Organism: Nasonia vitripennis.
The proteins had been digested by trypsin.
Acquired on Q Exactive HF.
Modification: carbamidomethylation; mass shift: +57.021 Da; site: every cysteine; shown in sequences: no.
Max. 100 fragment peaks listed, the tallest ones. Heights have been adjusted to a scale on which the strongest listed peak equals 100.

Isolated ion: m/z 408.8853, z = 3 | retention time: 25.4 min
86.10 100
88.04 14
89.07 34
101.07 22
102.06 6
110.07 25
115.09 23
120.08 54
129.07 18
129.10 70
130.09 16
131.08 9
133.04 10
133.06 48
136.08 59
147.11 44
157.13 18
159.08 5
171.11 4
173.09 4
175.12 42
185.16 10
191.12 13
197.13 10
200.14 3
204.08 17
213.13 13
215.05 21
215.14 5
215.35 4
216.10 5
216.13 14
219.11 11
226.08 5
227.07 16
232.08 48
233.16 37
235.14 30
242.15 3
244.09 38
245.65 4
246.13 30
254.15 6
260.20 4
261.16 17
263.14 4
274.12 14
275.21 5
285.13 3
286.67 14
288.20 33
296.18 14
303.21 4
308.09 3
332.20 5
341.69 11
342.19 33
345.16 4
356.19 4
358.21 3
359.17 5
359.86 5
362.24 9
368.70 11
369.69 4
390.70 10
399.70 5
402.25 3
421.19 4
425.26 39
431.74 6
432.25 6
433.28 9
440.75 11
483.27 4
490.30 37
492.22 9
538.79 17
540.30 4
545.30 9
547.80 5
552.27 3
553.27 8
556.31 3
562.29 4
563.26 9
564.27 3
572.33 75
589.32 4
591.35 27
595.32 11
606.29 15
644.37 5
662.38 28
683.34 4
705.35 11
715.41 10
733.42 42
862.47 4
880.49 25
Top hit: ACIFAATGASKK
Confidence in the match: very strong, 99%
Mods: only the fixed ones
Chemical formula: C53H89N15O16S
Calculated monoisotopic mass: 1223.6332 Da
Precursor error: +0.7 ppm
Matched intensity: 38%
Bond coverage: 10 of 11
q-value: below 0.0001
From protein: 6-phosphogluconolactonase (100119366, A0A7M7G857)
Location: 188-199
Taxon: Nasonia vitripennis
Measured neutral mass: 1223.634 Da
Labelled peaks: imm L/I = 86.10 | imm F = 120.08 | y1-18 = 129.10 | y1-17 = 130.09 | imm C(cam) = 133.04 | y1 = 147.11 | a2 = 204.08 | int GAS = 216.10 | b2 = 232.08 | y5^2+ = 245.65 | y2 = 275.21 | y6^2+ = 296.18 | int IFA = 332.20 | b3 = 345.16 | y8-18^2+ = 358.21 | y3 = 362.24 | int CIF = 421.19 | y9-18^2+ = 431.74 | y4 = 433.28 | y9^2+ = 440.75 | y5 = 490.30 | b4 = 492.22 | b5 = 563.26 | y6 = 591.35 | y7-18 = 644.37 | y7 = 662.38 | y8-18 = 715.41 | y8 = 733.42 | y9-18 = 862.47 | y9 = 880.49